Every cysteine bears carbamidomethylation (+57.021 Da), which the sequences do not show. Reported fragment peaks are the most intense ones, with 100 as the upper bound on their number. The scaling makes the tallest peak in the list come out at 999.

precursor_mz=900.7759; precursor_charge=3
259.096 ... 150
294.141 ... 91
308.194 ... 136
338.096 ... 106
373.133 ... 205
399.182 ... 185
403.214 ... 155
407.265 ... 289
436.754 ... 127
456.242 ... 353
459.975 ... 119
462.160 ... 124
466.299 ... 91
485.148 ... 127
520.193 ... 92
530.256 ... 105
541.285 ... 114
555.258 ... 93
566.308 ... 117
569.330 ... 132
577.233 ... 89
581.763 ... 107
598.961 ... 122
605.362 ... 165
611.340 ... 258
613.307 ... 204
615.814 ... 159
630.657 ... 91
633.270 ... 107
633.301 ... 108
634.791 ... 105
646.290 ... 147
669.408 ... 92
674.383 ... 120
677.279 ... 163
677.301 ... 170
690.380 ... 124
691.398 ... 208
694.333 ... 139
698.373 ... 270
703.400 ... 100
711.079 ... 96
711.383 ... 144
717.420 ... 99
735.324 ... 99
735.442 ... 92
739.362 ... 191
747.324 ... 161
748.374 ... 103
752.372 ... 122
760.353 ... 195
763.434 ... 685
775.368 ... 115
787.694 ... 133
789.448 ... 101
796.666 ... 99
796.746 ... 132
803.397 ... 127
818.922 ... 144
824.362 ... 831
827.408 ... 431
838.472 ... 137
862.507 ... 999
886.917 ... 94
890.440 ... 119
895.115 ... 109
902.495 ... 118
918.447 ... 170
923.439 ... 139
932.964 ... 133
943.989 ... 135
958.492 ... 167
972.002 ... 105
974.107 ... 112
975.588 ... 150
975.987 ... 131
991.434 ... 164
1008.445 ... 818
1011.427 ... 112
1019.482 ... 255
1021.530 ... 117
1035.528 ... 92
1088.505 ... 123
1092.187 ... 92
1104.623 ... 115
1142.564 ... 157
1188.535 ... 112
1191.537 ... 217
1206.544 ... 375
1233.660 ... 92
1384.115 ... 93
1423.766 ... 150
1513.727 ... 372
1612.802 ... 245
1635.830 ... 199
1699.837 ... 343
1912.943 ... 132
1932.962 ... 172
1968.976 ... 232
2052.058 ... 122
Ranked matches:
* SKNAEM(+15.99)FPSPTPPLVSPTAVIEEEN (prob. 0.90)
Molecular formula: C118H186N28O42S
Intensity explained: 32%
Cleavages seen: 11 of 24
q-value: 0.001
Species: Saccharomyces cerevisiae
Residues the ladder does not order: S1-E5, P8-S9, P10-T11, P12-L14, P17-A19, E22-N25
Ions assigned: 308.19: internal-PPL, 373.13: y3-H2O, 407.27: internal-PPLV, 520.19: y4, 530.26: b5, 605.36: internal-PTPPLV, 611.34: internal-PTAVIE, 633.27: y5, 677.30: b6, 748.37: b14-H2O++, 824.36: b7, 890.44: b17-NH3++, 975.99: b19-H2O++, 991.43: b9-NH3, 1008.45: b9, 1088.51: y10, 1188.54: b11-H2O, 1206.54: b11, 1513.73: b14, 1612.80: b15, 1635.83: b16-CH4SO, 1699.84: b16, 1968.98: b19

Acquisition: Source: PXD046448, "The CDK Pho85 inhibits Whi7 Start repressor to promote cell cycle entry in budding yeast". Sample from Saccharomyces cerevisiae. The sample: genotype: wild type; method: TiO2 phospho enrichment, timsTOF Flex ddaPASEF. Enzyme used for proteolysis: trypsin.